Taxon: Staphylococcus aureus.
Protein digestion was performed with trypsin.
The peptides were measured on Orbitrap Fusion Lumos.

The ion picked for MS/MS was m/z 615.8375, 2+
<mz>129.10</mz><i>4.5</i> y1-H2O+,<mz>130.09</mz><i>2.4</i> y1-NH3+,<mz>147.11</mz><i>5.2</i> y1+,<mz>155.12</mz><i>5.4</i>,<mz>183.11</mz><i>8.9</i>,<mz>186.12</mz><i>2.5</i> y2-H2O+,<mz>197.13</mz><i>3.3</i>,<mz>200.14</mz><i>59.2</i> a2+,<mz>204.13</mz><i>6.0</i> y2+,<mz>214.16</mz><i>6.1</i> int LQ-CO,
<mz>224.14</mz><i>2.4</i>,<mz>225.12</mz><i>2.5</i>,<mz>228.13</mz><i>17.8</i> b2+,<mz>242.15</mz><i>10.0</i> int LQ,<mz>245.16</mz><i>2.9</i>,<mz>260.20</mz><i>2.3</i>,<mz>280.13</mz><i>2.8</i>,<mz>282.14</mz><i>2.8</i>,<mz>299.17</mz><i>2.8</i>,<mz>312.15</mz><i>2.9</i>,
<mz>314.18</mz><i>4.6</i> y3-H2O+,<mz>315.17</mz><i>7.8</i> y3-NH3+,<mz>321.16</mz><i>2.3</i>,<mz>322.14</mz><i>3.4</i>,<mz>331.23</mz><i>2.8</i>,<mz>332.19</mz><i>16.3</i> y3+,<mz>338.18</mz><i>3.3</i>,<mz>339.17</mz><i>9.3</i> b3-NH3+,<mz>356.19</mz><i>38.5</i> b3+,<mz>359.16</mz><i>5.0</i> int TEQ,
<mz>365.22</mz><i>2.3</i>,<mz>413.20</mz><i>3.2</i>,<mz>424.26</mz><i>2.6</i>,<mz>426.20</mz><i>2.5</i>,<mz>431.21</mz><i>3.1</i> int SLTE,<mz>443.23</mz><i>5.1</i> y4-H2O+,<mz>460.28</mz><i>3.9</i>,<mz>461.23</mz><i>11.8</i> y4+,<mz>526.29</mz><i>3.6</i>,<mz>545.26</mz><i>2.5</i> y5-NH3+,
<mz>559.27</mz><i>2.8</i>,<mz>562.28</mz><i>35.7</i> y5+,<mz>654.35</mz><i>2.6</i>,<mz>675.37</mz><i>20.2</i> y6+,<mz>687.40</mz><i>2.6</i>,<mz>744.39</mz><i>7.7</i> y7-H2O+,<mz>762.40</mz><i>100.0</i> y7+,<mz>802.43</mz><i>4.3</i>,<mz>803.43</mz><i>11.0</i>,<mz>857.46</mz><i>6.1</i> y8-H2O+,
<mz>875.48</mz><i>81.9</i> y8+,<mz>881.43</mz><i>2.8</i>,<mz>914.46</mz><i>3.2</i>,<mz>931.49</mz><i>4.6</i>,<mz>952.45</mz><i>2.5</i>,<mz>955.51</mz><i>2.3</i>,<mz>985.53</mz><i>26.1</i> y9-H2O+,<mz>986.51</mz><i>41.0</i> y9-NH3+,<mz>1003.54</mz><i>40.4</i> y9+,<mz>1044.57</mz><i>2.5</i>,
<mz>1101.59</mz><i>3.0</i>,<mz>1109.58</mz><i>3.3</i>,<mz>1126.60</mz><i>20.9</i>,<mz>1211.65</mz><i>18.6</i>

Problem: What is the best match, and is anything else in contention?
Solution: NLQISLTEQGK
Confidence in the match: 0.99
Apparently also in the isolation window: QGLQDQVEALK [z=2] - y2+ 260.20; b3+ 299.17; y3+ 331.23; y4+ 460.28; y7+ 802.43